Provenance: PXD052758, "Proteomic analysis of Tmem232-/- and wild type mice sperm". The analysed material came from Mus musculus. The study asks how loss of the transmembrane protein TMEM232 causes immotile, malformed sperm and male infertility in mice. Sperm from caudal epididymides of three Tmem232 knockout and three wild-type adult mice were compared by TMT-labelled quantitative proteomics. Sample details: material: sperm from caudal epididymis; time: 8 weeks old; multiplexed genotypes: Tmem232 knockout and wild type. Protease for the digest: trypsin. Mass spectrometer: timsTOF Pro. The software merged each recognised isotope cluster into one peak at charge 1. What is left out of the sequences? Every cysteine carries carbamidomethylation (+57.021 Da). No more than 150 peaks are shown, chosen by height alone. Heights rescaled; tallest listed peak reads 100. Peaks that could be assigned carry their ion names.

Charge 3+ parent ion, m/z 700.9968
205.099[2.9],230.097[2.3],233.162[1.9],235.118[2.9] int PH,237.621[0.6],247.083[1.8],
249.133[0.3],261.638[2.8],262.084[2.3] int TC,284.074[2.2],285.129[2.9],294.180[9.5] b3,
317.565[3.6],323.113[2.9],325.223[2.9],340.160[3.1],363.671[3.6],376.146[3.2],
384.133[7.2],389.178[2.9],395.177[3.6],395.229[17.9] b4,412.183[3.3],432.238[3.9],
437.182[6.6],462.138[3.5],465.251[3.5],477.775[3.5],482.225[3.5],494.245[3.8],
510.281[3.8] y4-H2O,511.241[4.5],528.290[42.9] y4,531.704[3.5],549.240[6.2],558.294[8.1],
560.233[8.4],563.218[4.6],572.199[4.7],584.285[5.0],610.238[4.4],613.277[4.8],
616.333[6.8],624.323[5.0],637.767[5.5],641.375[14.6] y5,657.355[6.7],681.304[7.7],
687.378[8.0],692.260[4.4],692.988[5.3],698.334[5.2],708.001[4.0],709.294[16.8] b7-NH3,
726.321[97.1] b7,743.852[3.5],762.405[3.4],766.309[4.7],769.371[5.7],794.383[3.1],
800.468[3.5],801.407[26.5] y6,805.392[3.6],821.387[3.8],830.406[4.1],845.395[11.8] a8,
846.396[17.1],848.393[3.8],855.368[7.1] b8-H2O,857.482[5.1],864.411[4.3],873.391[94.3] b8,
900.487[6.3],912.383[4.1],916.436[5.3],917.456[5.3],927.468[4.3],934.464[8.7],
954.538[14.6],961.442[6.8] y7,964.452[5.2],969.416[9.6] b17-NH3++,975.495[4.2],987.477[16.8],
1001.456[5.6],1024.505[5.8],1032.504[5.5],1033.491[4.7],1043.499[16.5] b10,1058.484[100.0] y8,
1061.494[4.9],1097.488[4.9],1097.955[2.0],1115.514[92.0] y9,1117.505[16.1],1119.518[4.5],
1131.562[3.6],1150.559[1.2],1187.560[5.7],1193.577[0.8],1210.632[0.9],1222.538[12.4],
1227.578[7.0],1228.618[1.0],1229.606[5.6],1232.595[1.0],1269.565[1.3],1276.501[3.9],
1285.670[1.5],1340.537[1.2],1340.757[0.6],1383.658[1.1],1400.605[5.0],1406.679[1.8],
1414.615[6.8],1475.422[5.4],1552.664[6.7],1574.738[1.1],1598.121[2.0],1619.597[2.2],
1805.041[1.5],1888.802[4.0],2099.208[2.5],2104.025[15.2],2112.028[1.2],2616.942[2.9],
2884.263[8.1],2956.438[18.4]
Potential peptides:
  PPVTCGNFIGPCCLPHFK | almost certain
Modified residues: only the fixed ones
Elemental formula: C94H141N25O24S3
Calculated mass: 2099.9743 Da
Share of listed intensity explained: 52%
Bonds covered: 10 of 17
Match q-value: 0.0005
Neutral mass: 2099.969 Da